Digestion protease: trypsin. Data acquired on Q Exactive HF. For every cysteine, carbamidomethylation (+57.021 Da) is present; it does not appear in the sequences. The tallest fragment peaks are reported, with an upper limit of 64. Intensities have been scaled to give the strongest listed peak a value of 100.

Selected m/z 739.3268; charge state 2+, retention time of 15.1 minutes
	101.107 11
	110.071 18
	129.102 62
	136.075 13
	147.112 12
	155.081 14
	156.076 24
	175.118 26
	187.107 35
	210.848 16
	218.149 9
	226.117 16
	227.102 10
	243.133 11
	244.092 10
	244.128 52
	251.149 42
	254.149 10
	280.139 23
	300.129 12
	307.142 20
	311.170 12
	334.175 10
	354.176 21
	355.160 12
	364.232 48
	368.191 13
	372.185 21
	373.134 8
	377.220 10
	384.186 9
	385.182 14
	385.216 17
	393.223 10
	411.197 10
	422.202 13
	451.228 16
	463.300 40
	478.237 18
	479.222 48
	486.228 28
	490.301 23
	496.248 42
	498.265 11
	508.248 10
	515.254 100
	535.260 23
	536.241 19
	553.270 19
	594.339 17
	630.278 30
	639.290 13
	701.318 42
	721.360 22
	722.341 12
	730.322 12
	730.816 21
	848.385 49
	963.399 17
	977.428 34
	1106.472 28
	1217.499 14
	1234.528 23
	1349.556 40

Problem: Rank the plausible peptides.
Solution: KDQEEFADGGPER (0.90)

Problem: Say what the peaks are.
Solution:
mz,ion
515.25,y5
244.13,b2
701.32,y7
1349.56,y12
977.43,y9
1106.47,y10
175.12,y1
1234.53,y11
730.82,prec-NH3++
372.19,b3
354.18,b3-H2O
963.40,b8
226.12,b2-H2O
155.08,internal GP
1217.50,y11-NH3
730.32,prec-H2O++
355.16,b3-NH3
101.11,a1
244.09,internal DQ
227.10,b2-NH3
384.19,y3-NH3
373.13,internal DQE

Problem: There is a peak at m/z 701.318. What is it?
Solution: That's y7 at m/z 701.318, in other words the last 7 residues (ADGGPER), charge 1+.

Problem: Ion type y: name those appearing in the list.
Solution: y1, y5, y7, y9, y10, y11 and y12.

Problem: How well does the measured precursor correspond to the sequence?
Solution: The calculated value is m/z 739.3313, and the resulting error is -6.1 ppm.

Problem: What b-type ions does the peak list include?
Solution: b2, b3 and b8.